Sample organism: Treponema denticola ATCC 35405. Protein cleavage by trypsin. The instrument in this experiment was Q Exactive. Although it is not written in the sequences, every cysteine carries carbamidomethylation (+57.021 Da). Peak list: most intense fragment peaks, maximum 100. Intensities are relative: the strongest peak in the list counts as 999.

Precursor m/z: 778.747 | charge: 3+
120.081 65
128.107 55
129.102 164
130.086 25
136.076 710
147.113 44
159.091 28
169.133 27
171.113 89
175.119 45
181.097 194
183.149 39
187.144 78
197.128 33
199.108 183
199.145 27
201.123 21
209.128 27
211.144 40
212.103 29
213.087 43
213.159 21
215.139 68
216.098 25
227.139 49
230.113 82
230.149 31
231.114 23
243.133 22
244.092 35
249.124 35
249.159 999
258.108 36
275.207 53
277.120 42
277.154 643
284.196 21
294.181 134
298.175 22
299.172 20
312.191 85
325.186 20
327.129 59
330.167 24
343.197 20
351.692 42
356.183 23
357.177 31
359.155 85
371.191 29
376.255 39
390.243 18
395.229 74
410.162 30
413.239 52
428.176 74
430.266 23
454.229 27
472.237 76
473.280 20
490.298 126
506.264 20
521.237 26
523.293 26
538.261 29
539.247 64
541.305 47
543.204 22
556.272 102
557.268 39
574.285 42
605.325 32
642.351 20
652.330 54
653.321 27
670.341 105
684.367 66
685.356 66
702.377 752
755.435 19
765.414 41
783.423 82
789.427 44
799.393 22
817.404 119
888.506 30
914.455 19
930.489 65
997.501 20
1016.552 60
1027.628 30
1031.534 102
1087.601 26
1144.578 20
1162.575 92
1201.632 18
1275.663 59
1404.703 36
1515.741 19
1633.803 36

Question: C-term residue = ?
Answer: Lysine, K.

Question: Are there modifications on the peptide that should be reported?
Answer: No, there is none to report.

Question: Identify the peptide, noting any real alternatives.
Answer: LYIPTITQELMTLDPDNTKK
Match probability: 0.99
Other candidates: none

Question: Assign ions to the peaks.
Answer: 129.102 is y1-H2O; 130.086 is y1-NH3; 136.076 is imm(Y); 147.113 is y1; 171.113 is int. PT-CO; 181.097 is int. PT-H2O; 183.149 is int. IP-CO; 187.144 is int. TI-CO; 197.128 is int. TI-H2O; 199.108 is int. PT; 211.144 is int. IP; 212.103 is int. TQ-H2O; 213.087 is int. DP; 215.139 is int. TI; 216.098 is int. NT; 230.113 is int. TQ; 230.149 is int. TK; 231.114 is int. TQ isotope; 243.133 is int. EL; 249.159 is a2; 258.108 is int. QE; 275.207 is y2; 277.154 is b2; 294.181 is int. IPT-H2O; 312.191 is int. IPT; 325.186 is int. ITQ-H2O; 327.129 is int. PDN; 330.167 is int. TLD; 343.197 is int. ITQ; 351.692 is y6 2+; 359.155 is int. TQE; 371.191 is int. QEL; 376.255 is y3; 413.239 is int. PTIT; 428.176 is int. PDNT; 472.237 is int. ITQE; 490.298 is y4; 556.272 is int. PDNTK; 605.325 is y5; 670.341 is int. PTITQE; 684.367 is y6-H2O; 685.356 is y6-NH3; 702.377 is y6; 799.393 is y7-H2O; 817.404 is y7; 930.489 is y8; 1031.534 is y9; 1162.575 is y10; 1275.663 is y11; 1404.703 is y12; 1515.741 is y13-NH3; 1633.803 is y14

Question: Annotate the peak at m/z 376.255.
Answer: The identity of the m/z 376.255 peak is y3: the last 3 residues (TKK), charge 1+.